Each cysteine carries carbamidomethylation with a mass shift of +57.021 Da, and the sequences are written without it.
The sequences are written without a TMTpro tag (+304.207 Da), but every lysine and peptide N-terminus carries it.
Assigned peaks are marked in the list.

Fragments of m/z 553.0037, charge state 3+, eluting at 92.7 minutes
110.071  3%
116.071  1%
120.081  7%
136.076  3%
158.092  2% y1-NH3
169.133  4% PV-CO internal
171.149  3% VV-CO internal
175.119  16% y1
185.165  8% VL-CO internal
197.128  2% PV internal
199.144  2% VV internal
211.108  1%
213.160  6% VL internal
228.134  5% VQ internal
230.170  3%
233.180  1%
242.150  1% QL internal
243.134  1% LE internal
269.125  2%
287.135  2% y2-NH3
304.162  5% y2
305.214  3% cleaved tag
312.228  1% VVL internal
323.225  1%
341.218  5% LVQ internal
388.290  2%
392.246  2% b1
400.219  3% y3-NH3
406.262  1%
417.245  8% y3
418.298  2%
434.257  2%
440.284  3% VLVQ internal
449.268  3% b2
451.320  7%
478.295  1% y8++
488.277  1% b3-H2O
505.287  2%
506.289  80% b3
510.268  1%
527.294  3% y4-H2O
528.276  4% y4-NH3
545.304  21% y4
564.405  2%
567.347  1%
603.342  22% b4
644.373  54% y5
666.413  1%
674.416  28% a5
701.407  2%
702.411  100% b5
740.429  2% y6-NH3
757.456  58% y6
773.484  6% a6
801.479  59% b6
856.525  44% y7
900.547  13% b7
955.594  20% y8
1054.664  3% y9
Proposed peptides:
1. SGGPVVVLVQLER | 99%
Molecular formula: C68[13C]7H130N18[15N]2O21 | Calculated mass: 1655.9895 Da | Mass error: -0.1 ppm | Bond coverage: 12 of 12 | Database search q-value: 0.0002 | Residues the ladder does not order: none

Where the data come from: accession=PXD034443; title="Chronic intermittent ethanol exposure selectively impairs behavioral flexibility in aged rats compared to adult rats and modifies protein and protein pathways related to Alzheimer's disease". The analysed material came from Rattus norvegicus. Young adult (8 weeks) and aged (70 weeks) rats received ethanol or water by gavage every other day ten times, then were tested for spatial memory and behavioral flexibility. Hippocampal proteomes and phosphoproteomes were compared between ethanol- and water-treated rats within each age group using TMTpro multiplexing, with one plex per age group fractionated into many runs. Experimental condition: material: hippocampus; time: young adult (8 weeks old at start); tmt mix: ethanol gavage and water gavage rats; fraction: 7. Enzyme used for proteolysis: trypsin. Mass spectrometer used: Q Exactive HF.